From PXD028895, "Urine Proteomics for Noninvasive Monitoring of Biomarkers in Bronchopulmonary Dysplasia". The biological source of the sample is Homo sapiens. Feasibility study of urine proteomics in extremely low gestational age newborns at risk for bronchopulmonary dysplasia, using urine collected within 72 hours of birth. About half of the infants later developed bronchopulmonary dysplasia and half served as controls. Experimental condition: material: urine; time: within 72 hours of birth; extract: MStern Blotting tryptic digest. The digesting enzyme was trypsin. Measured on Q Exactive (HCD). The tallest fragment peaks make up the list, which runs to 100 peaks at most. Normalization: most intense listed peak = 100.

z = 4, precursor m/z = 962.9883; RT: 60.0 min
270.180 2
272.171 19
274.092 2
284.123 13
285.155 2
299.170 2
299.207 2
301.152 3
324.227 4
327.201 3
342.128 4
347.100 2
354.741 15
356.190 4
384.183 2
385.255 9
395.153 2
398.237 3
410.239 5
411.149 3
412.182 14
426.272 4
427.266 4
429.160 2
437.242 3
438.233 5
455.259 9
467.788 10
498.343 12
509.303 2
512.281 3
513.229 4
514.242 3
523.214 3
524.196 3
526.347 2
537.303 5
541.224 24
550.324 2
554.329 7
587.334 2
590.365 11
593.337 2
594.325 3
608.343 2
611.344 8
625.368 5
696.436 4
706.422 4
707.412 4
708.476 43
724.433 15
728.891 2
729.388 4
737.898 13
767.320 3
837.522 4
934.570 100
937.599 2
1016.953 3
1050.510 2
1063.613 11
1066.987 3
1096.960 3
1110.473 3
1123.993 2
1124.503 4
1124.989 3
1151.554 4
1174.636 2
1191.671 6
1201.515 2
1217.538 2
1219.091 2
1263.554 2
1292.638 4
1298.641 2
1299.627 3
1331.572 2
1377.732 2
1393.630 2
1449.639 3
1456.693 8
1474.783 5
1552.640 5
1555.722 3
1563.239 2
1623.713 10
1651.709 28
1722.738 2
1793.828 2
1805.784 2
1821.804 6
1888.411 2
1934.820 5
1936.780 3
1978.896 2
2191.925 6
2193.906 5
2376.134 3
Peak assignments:
- y2+, 272.17
- y3+, 385.26
- y4+, 498.34
- y6+, 708.48
- y6++, 354.74
- y7+, 837.52
- y8+, 934.57
- y8++, 467.79
- y9+, 1063.61
- y10+, 1191.67
- y12+, 1377.73
- y13+, 1474.78
- y13++, 737.90
- y22++, 1219.09
- y23++, 1292.64
- y28++, 1563.24
- b3+, 270.18
- b4+, 398.24
- b5+, 455.26
- b6+, 554.33
- b7+, 611.34
- b8+, 724.43
- y10-NH3+, 1174.64
- y10-H2O++, 587.33
- y13-H2O++, 728.89
- y13-NH3++, 729.39
- b5-NH3+, 438.23
- b6-NH3+, 537.30
- b7-H2O+, 593.34
- b7-NH3+, 594.33
- b8-H2O+, 706.42
- b8-NH3+, 707.41
- a5+, 427.27
- a8+, 696.44
- internal PGE, 284.12
- internal QGV, 285.16
- internal VAQ, 299.17
- internal PIL, 324.23
- internal GVGI, 327.20
- internal PED, 342.13
- internal VAQG, 356.19
- internal PGEQ, 412.18
- internal PEDS, 429.16
- internal PGEQE, 541.22
- internal PEPIL, 550.32
Rank 1: VVAQGVGIPEDSIFTMADRGECVPGEQEPEPILIPR
Match probability: 0.99
Modified residues: none | Molecular formula: C168H270N44O55S2 | Theoretical neutral mass: 3847.9125 Da | Precursor mass error: +3.0 ppm | Explained intensity: 67% | Source protein: Protein AMBP (AMBP, P02760) | Measured neutral mass: 3847.924 Da